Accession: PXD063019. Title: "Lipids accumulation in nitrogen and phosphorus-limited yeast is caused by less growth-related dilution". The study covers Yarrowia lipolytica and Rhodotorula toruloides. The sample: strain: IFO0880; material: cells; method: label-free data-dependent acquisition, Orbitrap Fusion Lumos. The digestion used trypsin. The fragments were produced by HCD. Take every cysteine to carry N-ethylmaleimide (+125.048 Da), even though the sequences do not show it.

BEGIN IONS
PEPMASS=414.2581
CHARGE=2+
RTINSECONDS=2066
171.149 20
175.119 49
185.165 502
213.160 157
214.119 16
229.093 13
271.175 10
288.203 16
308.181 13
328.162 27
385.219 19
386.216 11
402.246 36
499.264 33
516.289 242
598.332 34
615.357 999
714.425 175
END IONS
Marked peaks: y1+ 175.119, a2+ 185.165, b2+ 213.160, int VN 214.119, int NN 229.093, y2-NH3+ 271.175, y2+ 288.203, y5++ 308.181, int VNN 328.162, y3-NH3+ 385.219, y3+ 402.246, y4-NH3+ 499.264, y4+ 516.289, y5-NH3+ 598.332, y5+ 615.357, y6+ 714.425
Match: LVVNNIR
Confidence: 0.99
Runners-up: nothing close
Modifications: none | Formula: C36H66N12O10 | Monoisotopic mass: 826.5025 Da | Bond coverage: 6 of 6